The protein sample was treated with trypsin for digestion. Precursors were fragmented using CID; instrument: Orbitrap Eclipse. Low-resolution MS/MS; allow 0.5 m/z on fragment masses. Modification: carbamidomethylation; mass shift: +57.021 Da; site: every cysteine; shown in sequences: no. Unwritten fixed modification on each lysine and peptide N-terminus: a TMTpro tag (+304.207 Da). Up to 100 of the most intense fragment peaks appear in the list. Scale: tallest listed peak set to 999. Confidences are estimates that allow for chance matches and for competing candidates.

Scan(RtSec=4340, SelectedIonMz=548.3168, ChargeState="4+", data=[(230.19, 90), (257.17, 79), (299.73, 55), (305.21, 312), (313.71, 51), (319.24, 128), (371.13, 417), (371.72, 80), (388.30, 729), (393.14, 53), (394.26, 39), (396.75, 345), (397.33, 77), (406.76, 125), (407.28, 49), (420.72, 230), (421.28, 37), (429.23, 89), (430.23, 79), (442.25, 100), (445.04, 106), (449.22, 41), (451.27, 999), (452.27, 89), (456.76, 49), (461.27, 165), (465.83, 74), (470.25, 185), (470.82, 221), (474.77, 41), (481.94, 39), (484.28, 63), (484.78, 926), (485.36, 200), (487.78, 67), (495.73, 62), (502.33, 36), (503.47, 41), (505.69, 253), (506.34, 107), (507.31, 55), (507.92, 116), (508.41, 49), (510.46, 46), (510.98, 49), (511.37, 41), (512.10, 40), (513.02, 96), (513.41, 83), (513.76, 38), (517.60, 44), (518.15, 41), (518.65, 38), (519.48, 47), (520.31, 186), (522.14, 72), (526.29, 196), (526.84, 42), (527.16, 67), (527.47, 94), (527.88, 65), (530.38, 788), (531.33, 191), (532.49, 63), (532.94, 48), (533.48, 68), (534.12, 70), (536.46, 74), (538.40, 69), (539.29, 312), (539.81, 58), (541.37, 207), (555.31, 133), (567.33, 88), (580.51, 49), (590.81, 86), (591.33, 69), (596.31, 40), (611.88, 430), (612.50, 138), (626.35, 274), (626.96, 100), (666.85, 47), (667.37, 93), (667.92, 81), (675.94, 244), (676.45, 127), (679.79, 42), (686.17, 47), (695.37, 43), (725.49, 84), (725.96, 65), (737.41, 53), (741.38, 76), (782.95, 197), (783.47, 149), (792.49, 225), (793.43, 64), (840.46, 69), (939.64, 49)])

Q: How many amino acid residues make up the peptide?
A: 17 residues in total.

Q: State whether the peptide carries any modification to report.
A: None to report.

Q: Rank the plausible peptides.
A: HALDVQIVAFPQHGVVR (99%)

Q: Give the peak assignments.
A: 567.33 -> y5; 695.37 -> y6 +Q; 792.49 -> y7 +P; 396.75 -> y7^2; 939.64 -> y8 +F; 470.25 -> y8^2; 505.69 -> y9^2 +A; 555.31 -> y10^2 +V; 611.88 -> y11^2 +I; 675.94 -> y12^2 +Q; 451.27 -> y12^3; 725.49 -> y13^2 +V; 782.95 -> y14^2 +D; 442.25 -> b1 +H; 513.41 -> b2 +A; 741.38 -> b4 +LD; 840.46 -> b5 +V; 420.72 -> b5^2; 484.78 -> b6^2 +Q; 541.37 -> b7^2 +I; 590.81 -> b8^2 +V; 626.35 -> b3 or b9^2; 793.43 -> y7 M+1

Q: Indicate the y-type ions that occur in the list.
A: y5, y6, y7, y8, y9, y10, y11, y12, y13 and y14.

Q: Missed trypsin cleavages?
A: The peptide contains none.